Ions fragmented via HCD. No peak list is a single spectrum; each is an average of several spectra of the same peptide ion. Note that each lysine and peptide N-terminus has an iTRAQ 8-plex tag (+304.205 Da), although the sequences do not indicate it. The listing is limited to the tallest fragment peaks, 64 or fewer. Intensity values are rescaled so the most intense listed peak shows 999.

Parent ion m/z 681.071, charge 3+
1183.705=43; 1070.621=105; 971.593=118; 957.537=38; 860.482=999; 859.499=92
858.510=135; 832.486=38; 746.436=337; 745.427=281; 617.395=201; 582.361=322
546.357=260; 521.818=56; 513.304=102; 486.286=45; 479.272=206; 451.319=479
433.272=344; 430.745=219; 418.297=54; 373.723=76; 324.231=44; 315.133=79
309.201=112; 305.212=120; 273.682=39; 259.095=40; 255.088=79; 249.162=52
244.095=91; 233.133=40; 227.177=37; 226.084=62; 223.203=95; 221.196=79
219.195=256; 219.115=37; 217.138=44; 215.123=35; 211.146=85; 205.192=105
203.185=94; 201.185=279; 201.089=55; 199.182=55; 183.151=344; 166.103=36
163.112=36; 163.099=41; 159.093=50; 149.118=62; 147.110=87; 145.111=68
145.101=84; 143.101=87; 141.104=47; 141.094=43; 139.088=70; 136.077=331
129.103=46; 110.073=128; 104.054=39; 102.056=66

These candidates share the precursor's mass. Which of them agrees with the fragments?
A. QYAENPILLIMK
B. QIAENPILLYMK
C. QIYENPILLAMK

Best fit: B
Looking at matched b and y ions, we get 3 for A, 13 for B and 4 for C.

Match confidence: near certain, 99%
Peak identities:
ion	m/z
b5	860.48
y1	451.32
b1	433.27
internal-PI-CO	183.15
b4	746.44
Y immonium	136.08
y2	582.36
y3	745.43
b2	546.36
b3	617.40
y4	858.51
tag ion	305.21
y5	971.59
b7	1070.62
y4 isotope	859.50
internal-EN	244.10
internal-PI	211.15
internal-AEN	315.13
E immonium	102.06
internal-EN-H2O	226.08
internal-AE	201.09
internal-IL-CO	199.18
internal-PIL	324.23
b8	1183.71
M immonium	104.05
a5	832.49
b6	957.54
internal-IL	227.18